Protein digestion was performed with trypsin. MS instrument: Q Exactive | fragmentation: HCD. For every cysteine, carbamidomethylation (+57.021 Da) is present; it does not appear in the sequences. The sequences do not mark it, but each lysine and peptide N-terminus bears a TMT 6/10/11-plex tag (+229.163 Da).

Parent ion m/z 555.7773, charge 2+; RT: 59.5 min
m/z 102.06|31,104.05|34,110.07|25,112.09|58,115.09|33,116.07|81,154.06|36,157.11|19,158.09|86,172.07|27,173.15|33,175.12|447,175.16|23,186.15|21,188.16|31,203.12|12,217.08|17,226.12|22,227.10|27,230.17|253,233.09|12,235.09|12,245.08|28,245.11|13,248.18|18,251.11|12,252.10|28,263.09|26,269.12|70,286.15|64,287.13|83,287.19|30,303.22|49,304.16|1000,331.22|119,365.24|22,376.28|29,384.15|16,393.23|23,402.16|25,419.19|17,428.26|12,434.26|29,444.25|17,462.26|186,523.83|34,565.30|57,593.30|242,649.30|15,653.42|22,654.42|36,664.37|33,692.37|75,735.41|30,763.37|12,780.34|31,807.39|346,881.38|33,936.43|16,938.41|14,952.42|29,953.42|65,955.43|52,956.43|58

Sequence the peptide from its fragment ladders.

Neutral precursor mass: 1109.540 Da, from m/z 555.7773 at charge 2+.

Reading from the C-terminal end, the y series starts at water plus a proton (19.018):
y1 175.12: +156.10 = R
y2 304.16: +129.04 = E
y3 419.19: +115.03 = D
y5 649.30: +230.11 = possibly E + T, or M + V (order not shown)
y6 780.34: +131.04 = M
Last y ion to MH+: 330.21 = T with the terminal +229.16

The b-ion series, read from the N-terminus, with a start of 1.007 (one proton):
b1 331.22: +330.21 = T with the terminal +229.16
b2 462.26: +131.04 = M
b3 593.30: +131.04 = M
b4 692.37: +99.07 = V
b5 807.39: +115.02 = D
b6 936.43: +129.04 = E
From the final b ion to the whole peptide (MH+ minus water): 156.11 = R

Peptide matched to the spectrum: TMMVDER, computed mass 1109.541 Da.

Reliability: 99%
Ions assigned:
175.12: y1
304.16: y2
419.19: y3
649.30: y5
780.34: y6
331.22: b1
462.26: b2
593.30: b3
692.37: b4
807.39: b5
936.43: b6
157.11: y1-H2O
158.09: y1-NH3
286.15: y2-H2O
287.13: y2-NH3
402.16: y3-NH3
444.25: b2-H2O
303.22: a1
434.26: a2
565.30: a3
664.37: a4
217.08: internal-DE-CO
235.09: internal-MM-CO
245.08: internal-DE
263.09: internal-MM
102.06: imm E
104.05: imm M
112.09: imm R-NH3
230.17: tag ion